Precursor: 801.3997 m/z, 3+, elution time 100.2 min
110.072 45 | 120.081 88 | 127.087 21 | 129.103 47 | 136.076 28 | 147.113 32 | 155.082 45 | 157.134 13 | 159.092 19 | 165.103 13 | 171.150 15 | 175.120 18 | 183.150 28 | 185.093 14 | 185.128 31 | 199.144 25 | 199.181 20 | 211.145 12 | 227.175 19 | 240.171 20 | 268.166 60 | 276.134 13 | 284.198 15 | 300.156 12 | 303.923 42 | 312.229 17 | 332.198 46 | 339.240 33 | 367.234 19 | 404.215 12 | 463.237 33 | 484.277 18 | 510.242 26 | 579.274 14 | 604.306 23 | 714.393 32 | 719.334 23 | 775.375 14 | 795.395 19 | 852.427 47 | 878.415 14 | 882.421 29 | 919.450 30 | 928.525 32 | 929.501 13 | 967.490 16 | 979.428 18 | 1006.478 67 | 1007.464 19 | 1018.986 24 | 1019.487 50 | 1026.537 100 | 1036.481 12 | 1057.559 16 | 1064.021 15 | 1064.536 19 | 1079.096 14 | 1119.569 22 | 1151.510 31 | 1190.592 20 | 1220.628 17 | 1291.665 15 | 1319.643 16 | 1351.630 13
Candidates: {"FQGHSVSLWDLLHSEYVGAEK": "probable"}
Modified residues: none | Monoisotopic mass: 2401.1703 Da | Mass error: +2.9 ppm | Matched intensity: 26% | Bonds covered: 8 of 20 | Source protein: Epiplakin (Eppk1, Q8R0W0) | Residues: 1470-1490 | Measured neutral mass: 2401.177 Da
Fragment matches: y1 147.113, y4 404.215, y7 795.395, y8 882.421, y9 1019.487, y9^2 510.242, b2 276.134, b10^2 579.274, b19^2 1064.021, y1-H2O 129.103, Imm-H 110.072, Imm-F 120.081, Imm-Y 136.076, Imm-W 159.092
Likely also present: AIFMIPTNPPPTFR/2 at m/z 801.43, with y1 175.120, b2 185.128, b3 332.198, b4 463.237, y6 714.393, y9 1026.537

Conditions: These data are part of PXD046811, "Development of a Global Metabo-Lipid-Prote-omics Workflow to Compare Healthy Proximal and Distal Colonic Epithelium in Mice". Organism: Mus musculus. Sample details: genotype: wild type; health: healthy. Digestion was done with trypsin. Fragment spectra were generated by HCD and measured on Q Exactive HF-X.